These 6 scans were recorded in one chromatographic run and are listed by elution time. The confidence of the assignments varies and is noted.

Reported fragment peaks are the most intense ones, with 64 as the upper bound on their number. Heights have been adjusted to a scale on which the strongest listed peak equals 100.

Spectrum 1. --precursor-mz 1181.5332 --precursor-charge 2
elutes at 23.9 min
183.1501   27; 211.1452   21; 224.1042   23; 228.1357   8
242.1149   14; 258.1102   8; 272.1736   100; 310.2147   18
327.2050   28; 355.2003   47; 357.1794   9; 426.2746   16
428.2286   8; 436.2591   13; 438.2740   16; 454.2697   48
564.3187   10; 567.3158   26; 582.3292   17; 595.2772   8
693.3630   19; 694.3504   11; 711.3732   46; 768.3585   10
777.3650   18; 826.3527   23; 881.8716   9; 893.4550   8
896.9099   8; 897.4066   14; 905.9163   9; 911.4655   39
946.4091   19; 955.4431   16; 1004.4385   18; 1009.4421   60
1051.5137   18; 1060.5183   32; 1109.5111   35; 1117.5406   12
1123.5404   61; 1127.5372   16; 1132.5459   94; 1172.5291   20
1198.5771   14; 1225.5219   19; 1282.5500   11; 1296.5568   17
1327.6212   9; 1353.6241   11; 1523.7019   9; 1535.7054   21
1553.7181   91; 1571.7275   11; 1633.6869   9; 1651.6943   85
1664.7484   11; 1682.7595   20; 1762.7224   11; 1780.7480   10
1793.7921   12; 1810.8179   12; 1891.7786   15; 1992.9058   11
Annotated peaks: 272.1736 y2, 1009.4421 y8, 1225.5219 y10, 1296.5568 y11, 1651.6943 y14, 826.3527 y14²⁺, 1780.7480 y15, 1004.4385 y17²⁺, 1109.5111 y19²⁺, 242.1149 b3, 355.2003 b4, 454.2697 b5, 582.3292 b6, 711.3732 b7, 1353.6241 b13, 428.2286 y4-H3PO4, 911.4655 y8-H3PO4, 1127.5372 y10-H3PO4, 1198.5771 y11-H3PO4, 1327.6212 y12-H3PO4, 1553.7181 y14-H3PO4, 1633.6869 y14-H2O, 777.3650 y14-H3PO4²⁺, 1682.7595 y15-H3PO4, 1762.7224 y15-H2O, 881.8716 y15-H2O²⁺, 1810.8179 y16-H3PO4, 1891.7786 y16-NH3, 905.9163 y16-H3PO4²⁺, 955.4431 y17-H3PO4²⁺, 1060.5183 y19-H3PO4²⁺, 224.1042 b3-H2O, 436.2591 b5-H2O, 564.3187 b6-H2O, 693.3630 b7-H2O, 694.3504 b7-NH3, 1992.9058 b19-H3PO4, 327.2050 a4, 426.2746 a5, 1132.5459 parent-H3PO4²⁺, 1172.5291 parent-H2O²⁺, 183.1501 internal-PI-CO, 211.1452 internal-PI, 228.1357 internal-VQ, 258.1102 internal-QE, 310.2147 internal-PIV, 357.1794 internal-VQE, 438.2740 internal-PIVQ, 567.3158 internal-PIVQE
Top candidate: GSPIVQEPEEASEPKEESS[+79.9663]PR [95%]; or GSPIVQEPEEASEPKEES[+79.9663]SPR [5%]
Protein match: Ankyrin-2 (Ank2, Q8C8R3)
Taxon: Mus musculus

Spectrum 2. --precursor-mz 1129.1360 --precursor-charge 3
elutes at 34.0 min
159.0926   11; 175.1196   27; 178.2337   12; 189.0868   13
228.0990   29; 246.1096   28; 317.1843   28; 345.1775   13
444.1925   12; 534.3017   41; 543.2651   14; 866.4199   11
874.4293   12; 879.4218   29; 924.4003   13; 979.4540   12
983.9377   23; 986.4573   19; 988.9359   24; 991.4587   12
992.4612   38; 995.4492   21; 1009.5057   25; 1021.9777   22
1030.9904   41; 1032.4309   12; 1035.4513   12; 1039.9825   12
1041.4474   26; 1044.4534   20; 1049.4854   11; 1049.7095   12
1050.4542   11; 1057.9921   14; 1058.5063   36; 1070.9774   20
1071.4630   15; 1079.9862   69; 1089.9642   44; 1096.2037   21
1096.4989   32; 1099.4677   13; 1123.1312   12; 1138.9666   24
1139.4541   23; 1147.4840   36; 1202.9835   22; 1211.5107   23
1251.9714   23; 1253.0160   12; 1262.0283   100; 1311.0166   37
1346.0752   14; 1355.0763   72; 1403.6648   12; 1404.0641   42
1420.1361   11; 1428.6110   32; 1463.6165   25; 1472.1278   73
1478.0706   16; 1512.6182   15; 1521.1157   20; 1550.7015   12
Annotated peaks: 175.1196 y1, 534.3017 y5, 879.4218 y8, 1138.9666 y19²⁺, 1311.0166 y22²⁺, 1404.0641 y23²⁺, 1521.1157 y25²⁺, 189.0868 b2, 246.1096 b3, 345.1775 b4, 866.4199 b8, 988.9359 y17-H3PO4²⁺, 1089.9642 y19-H3PO4²⁺, 1211.5107 y21-H3PO4²⁺, 1251.9714 y21-NH3²⁺, 1262.0283 y22-H3PO4²⁺, 1355.0763 y23-H3PO4²⁺, 1428.6110 y24-H3PO4²⁺, 1472.1278 y25-H3PO4²⁺, 1512.6182 y25-NH3²⁺, 228.0990 b3-H2O, 1147.4840 b20-H3PO4²⁺, 317.1843 a4, 1123.1312 parent-H2O³⁺, 159.0926 imm. W
Top candidate: STGVSFWTQDSDENEQERQS[+79.9663]DTEDGSSKR [95%]
Protein match: Protein phosphatase 1 regulatory subunit 12A (Ppp1r12a, Q9DBR7)
Taxon: Mus musculus

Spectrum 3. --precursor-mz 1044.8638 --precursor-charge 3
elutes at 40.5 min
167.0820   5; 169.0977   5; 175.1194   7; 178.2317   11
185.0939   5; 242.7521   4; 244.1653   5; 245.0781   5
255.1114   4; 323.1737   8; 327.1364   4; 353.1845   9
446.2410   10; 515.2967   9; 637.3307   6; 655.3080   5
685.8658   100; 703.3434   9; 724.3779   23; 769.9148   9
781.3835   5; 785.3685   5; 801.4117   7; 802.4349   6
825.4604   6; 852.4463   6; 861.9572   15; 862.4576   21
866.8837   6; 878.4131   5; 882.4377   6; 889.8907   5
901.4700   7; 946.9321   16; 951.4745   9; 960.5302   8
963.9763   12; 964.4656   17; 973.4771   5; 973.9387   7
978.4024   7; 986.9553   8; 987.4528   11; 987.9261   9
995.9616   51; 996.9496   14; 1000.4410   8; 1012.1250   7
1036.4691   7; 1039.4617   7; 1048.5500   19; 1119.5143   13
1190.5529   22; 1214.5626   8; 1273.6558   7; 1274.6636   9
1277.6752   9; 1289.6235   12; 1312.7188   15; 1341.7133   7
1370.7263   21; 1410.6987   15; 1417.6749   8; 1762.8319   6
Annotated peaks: 175.1194 y1, 724.3779 y8, 852.4463 y9, 1048.5500 y11, 1273.6558 y13, 637.3307 y13²⁺, 1370.7263 y14, 685.8658 y14²⁺, 769.9148 y16²⁺, 861.9572 y18²⁺, 1214.5626 b12, 1410.6987 b14, 1762.8319 b18, 255.1114 b3-H3PO4, 1312.7188 b14-H3PO4, 323.1737 internal-PPQ, 353.1845 internal-PSPA, 862.4576 y18²⁺+i, 1274.6636 y13+i
Top candidate: ANS[+79.9663]VQAARPAPAPVPSPAPPQPVQPGPPGGSR [90%]
Protein match: Rabphilin-3A (Rph3a, P47708)
Taxon: Mus musculus

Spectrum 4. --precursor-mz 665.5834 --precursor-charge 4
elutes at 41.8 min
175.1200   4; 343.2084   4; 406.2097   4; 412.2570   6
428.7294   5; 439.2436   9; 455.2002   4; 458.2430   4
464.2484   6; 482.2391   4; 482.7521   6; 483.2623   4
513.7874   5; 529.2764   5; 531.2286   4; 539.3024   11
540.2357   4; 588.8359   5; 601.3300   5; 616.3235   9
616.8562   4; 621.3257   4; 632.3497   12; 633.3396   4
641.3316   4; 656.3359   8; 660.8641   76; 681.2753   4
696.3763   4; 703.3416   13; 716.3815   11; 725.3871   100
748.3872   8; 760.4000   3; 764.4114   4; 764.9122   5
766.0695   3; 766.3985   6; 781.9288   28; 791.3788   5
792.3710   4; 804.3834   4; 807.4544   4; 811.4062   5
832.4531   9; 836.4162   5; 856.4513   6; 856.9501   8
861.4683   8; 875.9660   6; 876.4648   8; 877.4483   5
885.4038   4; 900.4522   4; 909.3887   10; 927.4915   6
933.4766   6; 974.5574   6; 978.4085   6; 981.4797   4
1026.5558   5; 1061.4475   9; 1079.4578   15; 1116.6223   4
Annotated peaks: 175.1200 y1, 439.2436 y7²⁺, 539.3024 y9²⁺, 588.8359 y10²⁺, 632.3497 y11²⁺, 660.8641 y12²⁺, 725.3871 y13²⁺, 781.9288 y14²⁺, 832.4531 y15²⁺, 875.9660 y16²⁺, 933.4766 y17²⁺, 681.2753 b6, 909.3887 b8, 455.2002 b8²⁺, 716.3815 y13-H2O²⁺, 696.3763 b7-H3PO4, 811.4062 b8-H3PO4, 406.2097 b8-H3PO4²⁺, 978.4085 b9-H2O, 1079.4578 b10-H2O, 540.2357 b10-H2O²⁺, 876.4648 y16²⁺+i
Top candidate: RNS[+79.9663]VGSLDSTIEGSVISSPRPHQR [70%]; or RNSVGS[+79.9663]LDSTIEGSVISSPRPHQR [30%]
Protein match: IQ motif and SEC7 domain-containing protein 2 (Iqsec2, Q5DU25)
Taxon: Mus musculus

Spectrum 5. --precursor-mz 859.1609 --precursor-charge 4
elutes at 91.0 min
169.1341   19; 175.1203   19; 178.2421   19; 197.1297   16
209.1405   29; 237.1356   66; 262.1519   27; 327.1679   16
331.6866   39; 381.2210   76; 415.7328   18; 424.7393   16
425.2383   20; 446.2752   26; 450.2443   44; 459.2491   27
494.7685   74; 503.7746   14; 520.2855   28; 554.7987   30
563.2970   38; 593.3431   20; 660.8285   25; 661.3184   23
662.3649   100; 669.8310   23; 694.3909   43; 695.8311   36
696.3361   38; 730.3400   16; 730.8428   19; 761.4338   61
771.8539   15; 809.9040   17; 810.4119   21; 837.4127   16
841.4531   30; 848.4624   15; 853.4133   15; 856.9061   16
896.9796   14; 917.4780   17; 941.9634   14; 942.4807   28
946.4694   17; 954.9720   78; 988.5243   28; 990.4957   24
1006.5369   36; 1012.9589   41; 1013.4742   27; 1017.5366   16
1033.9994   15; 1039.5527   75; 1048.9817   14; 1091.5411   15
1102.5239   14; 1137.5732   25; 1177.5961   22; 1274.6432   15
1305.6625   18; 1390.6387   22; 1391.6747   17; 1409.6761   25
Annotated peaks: 175.1203 y1, 262.1519 y2, 446.2752 y4, 593.3431 y5, 694.3909 y6, 841.4531 y7, 1039.5527 y9, 520.2855 y9²⁺, 1390.6387 y12, 695.8311 y12²⁺, 1012.9589 y18²⁺, 237.1356 b2, 563.2970 b6, 662.3649 b7, 331.6866 b7²⁺, 761.4338 b8, 381.2210 b8²⁺, 848.4624 b9, 424.7393 b9²⁺, 1006.5369 b11, 503.7746 b11²⁺, 1137.5732 b12, 669.8310 b14²⁺, 1409.6761 b15, 554.7987 y10-H3PO4²⁺, 730.3400 y13-H3PO4²⁺, 415.7328 b9-H2O²⁺, 917.4780 b10-H2O, 459.2491 b10-H2O²⁺, 988.5243 b11-H2O, 494.7685 b11-H2O²⁺, 660.8285 b14-H2O²⁺, 661.3184 b14-NH3²⁺, 1391.6747 b15-H2O, 696.3361 b15-H2O²⁺, 1013.4742 b21-H2O²⁺, 209.1405 a2, 169.1341 internal-VP-CO, 197.1297 internal-VP, 327.1679 internal-PASA, 730.8428 y13-H3PO4²⁺+i
Top candidate: HVPASAVVSSAMNSAPVLGTS[+79.9663]PSS[+79.9663]PTFTFALSR [90%]
Protein match: Rho GTPase-activating protein 23 (Arhgap23, Q69ZH9)
Taxon: Mus musculus

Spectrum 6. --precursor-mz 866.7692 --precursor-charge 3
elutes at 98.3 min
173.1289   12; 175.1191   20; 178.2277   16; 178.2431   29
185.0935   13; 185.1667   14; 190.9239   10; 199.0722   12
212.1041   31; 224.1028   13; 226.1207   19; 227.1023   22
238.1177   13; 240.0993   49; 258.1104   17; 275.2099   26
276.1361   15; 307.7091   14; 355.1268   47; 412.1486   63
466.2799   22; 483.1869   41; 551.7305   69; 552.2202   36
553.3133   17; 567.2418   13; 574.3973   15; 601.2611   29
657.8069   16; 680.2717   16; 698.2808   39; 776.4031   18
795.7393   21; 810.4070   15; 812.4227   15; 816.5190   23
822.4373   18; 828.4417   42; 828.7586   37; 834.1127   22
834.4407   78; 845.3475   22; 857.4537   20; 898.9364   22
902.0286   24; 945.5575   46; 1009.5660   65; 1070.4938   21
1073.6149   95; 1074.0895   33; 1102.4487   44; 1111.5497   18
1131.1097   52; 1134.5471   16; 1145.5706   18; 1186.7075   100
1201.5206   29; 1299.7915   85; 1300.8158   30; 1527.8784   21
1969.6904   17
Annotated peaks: 275.2099 y2, 574.3973 y5, 816.5190 y7, 945.5575 y8, 1073.6149 y9, 1186.7075 y10, 1299.7915 y11, 1527.8784 y13, 902.0286 y15²⁺, 1009.5660 y17²⁺, 1131.1097 y20²⁺, 240.0993 b2-H3PO4, 355.1268 b3-H3PO4, 412.1486 b4-H3PO4, 483.1869 b5-H3PO4, 698.2808 b7-H3PO4, 845.3475 b8-H3PO4, 1102.4487 b10-H3PO4, 1201.5206 b11-H3PO4, 834.1127 parent-H3PO4³⁺, 258.1104 internal-QE, 276.1361 internal-QF
Top candidate: [+42.0106]-S[+79.9663]QDGASQFQEVILQELELSVKK [99%]
Protein match: UTP--glucose-1-phosphate uridylyltransferase (Ugp2, Q91ZJ5)
Taxon: Mus musculus

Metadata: Sample organism: Mus musculus. Mice were injected in the cortex or striatum with mouse alpha-synuclein preformed fibrils (PFFs) or monomeric alpha-synuclein as control to model early synucleinopathy. Phosphoproteomics of sensorimotor cortex homogenates 3 months post-injection compares PFF- versus monomer-injected animals for each injection site. Conditions of this sample: strain: C57; material: sensorimotor cortex homogenate; treatment: alpha-synuclein preformed fibrils; time: 3 months post-injection; extract: phosphopeptide enrichment (PolyMAC). Proteins were proteolysed with trypsin. Instrument used: Orbitrap Fusion Lumos. Fragmentation used: HCD.